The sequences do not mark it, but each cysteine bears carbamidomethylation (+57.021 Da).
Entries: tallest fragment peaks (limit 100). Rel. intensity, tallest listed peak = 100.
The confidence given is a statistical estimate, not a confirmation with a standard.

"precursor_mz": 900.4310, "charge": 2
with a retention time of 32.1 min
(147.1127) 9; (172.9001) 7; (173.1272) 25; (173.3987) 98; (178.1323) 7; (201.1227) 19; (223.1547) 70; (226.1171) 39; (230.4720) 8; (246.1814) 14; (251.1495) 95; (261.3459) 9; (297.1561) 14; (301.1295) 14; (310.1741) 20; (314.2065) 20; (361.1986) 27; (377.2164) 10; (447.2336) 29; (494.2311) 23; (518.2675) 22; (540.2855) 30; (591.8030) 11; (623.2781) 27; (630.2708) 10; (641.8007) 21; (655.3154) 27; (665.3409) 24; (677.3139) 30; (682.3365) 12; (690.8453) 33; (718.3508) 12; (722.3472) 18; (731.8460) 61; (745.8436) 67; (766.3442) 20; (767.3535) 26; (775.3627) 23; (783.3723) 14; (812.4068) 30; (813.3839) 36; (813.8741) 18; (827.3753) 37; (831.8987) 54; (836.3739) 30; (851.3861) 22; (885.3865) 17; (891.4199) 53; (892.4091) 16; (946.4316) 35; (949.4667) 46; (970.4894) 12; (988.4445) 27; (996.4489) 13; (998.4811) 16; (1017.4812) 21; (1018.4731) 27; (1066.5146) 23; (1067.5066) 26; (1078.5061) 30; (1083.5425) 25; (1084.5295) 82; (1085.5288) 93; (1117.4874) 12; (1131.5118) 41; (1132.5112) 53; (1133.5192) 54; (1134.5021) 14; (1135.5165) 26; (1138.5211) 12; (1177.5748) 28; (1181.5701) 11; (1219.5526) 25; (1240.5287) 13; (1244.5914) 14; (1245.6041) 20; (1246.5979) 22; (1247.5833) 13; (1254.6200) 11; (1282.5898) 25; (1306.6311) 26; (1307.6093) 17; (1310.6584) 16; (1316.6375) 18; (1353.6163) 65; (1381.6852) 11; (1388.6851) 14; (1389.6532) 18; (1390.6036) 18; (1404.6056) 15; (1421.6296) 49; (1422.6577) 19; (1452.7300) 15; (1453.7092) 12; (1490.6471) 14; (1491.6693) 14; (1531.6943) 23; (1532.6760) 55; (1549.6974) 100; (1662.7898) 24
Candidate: HLQDEVEHFFAHYK (confidence 99%)
Modified residues: none
Elemental formula: C84H114N22O23
Monoisotopic mass: 1798.8427 Da
Precursor mass error: +2.6 ppm
Share of listed intensity explained: 46%
Bond coverage: 13 of 13
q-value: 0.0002
Protein's organism: Ferrimicrobium acidiphilum
Order taken from the database: none
Matched peaks:
- 147.1127: y1 +K
- 310.1741: y2 +Y
- 447.2336: y3 +H
- 518.2675: y4 +A
- 665.3409: y5 +F
- 812.4068: y6 +F
- 949.4667: y7 +H
- 1078.5061: y8 +E
- 1177.5748: y9 +V
- 1306.6311: y10 +E
- 1421.6296: y11 +D
- 1549.6974: y12 +Q
- 775.3627: y12^2+
- 1662.7898: y13 +L
- 831.8987: y13^2+
- 251.1495: b2 +HL
- 494.2311: b4 +QD
- 623.2781: b5 +E
- 722.3472: b6 +V
- 851.3861: b7 +E
- 988.4445: b8 +H
- 1135.5165: b9 +F
- 1282.5898: b10 +F
- 641.8007: b10^2+
- 1353.6163: b11 +A
- 677.3139: b11^2+
- 745.8436: b12^2+ +H
- 827.3753: b13^2+ +Y
- 1404.6056: y11-NH3
- 1531.6943: y12-H2O
- 1532.6760: y12-NH3
- 766.3442: y12-H2O^2+
- 361.1986: b3-H2O
- 223.1547: a2
- 891.4199: p-H2O^2+
- 301.1295: internal HY

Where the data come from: The sample under study is from Ferrimicrobium acidiphilum DSM 19497. Sample details: run type: fraction series; strain: DSM 19497; material: cells; fraction: basic reverse phase fraction 11. Digestion of the proteins employed trypsin. Acquisition: HCD on Orbitrap Fusion.